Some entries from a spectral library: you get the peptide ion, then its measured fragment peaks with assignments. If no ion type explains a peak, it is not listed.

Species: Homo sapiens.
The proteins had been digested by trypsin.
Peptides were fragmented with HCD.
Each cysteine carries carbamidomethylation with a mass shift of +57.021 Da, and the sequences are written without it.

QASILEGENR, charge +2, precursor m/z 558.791
172.109 23 a2
182.094 18 b2-18
183.077 4 b2-17
200.105 26 b2
243.134 4 internal LE
269.126 16 b3-18
270.109 5 b3-17
287.136 6 b3
289.164 30 y2
382.210 16 b4-18
383.193 32 b4-17
475.228 75 y4
496.276 4 b5-17
549.785 87 precursor-18^2
586.267 7 y5-18
604.273 74 y5
624.336 5 b6-18
717.359 100 y6
830.443 23 y7
917.480 82 y8
988.521 15 y9
ID confidence: 99%